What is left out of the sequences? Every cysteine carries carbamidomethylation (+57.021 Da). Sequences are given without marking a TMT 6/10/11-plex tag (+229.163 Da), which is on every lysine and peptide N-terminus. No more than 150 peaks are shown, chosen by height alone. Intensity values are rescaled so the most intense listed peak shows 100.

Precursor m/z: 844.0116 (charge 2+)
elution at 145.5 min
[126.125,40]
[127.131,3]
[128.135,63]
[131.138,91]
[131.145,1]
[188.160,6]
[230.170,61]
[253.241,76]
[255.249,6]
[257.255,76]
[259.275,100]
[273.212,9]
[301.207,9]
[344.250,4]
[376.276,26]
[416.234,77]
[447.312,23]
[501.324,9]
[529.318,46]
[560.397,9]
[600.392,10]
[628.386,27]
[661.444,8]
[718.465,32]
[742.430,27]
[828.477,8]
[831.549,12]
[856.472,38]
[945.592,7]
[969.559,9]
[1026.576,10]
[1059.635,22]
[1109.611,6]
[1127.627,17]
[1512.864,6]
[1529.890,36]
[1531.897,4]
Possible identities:
#1 ADLVNNLGTIAK (confidence 0.99)
Molecular formula: C69[13C]8H133N17[15N]2O22 | Monoisotopic mass: 1686.0082 Da | Error: +0.3 ppm | Backbone bonds with an ion: 11 of 11
Ion assignments: y1 376.28, y2 447.31, y3 560.40, y4 661.44, y5 718.47, y6 831.55, y7 945.59, y8 1059.64, b1 301.21, b2 416.23, b3 529.32, b4 628.39, b5 742.43, b6 856.47, b7 969.56, b8 1026.58, b9 1127.63, b9-H2O 1109.61, a1 273.21, a3 501.32, a4 600.39, a6 828.48, whole tag 230.17, tag reporter 126.13, tag reporter 127.13, tag reporter 128.14, tag reporter 131.14, tag reporter 131.15

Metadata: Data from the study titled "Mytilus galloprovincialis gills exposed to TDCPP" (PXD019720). The sample was prepared from Mytilus galloprovincialis. Sample conditions: run type: fraction series; material: gills; mixed conditions: control, solvent control (acetone) and TDCPP 10 µg/L at 7 and 28 days; extract: high pH reversed-phase peptide fraction; fraction: fraction 6. The enzyme used for digestion was trypsin. The peptides were measured on LTQ Orbitrap Elite.